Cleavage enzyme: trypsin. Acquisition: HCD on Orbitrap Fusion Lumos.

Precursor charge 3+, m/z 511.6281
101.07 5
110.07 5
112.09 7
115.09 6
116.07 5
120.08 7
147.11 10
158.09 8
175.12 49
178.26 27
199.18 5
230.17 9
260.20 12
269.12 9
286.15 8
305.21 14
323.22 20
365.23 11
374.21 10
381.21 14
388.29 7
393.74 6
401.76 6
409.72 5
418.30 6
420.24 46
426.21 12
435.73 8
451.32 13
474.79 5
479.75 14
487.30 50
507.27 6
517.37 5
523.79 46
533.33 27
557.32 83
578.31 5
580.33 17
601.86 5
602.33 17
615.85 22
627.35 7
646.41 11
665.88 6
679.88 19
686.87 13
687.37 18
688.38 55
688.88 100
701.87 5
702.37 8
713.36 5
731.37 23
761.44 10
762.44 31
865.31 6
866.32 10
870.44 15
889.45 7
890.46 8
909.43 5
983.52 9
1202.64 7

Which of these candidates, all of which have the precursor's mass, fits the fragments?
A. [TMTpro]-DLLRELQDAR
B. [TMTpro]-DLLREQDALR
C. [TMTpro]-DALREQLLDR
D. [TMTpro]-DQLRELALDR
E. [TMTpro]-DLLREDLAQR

Option E. Ion matches (b and y): 9 for A, 9 for B, 4 for C, 4 for D and 13 for E.

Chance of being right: 0.99
Marked peaks: 101.07 [immonium Q]; 112.09 [immonium R-NH3]; 158.09 [y1-NH3]; 175.12 [y1]; 286.15 [y2-NH3]; 305.21 [intact tag]; 374.21 [y3]; 401.76 [b4^2]; 420.24 [b1]; 435.73 [y7-NH3^2]; 487.30 [y4]; 523.79 [b6^2]; 533.33 [b2]; 557.32 [y9^2]; 580.33 [b7^2]; 602.33 [y5]; 615.85 [b8^2]; 646.41 [b3]; 713.36 [y6-H2O]; 731.37 [y6]; 870.44 [y7-NH3]; 983.52 [y8-NH3]